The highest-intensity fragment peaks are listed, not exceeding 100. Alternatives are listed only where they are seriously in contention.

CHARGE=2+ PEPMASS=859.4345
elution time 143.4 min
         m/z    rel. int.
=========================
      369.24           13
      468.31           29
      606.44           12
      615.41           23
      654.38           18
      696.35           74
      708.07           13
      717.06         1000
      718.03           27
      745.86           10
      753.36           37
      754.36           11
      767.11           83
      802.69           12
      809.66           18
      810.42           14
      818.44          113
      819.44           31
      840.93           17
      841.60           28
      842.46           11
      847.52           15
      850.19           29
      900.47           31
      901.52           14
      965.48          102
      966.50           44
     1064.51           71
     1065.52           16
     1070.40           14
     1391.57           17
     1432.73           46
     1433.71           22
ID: VWPGDVVFPDFTNPK
Match confidence: good
PTMs: none
Elemental formula: C83H116N18O22
Calculated monoisotopic mass: 1716.8512 Da
Mass error: +1.9 ppm
Share of listed intensity explained: 77%
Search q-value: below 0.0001
Measured neutral mass: 1716.854 Da
Order not shown by the fragments: V1-W2, P3-V6, P9-K15
Explained peaks:
654.38 b6
717.06 y13^2
753.36 b7
754.36 b7 M+1
818.44 y7
819.44 y7 M+1
900.47 b8
901.52 b8 M+1
965.48 y8
966.50 y8 M+1
1064.51 y9
1065.52 y9 M+1
1432.73 y13
1433.71 y13 M+1

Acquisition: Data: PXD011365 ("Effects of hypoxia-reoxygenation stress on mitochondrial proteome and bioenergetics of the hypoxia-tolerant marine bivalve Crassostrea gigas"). The biological source of the sample is Magallana gigas. The sample: material: gill mitochondria; extract: phosphoprotein-enriched mitochondrial proteins. The protease here was trypsin. MS/MS fragmentation: CID. Expect fragment mass errors of up to 0.5 m/z.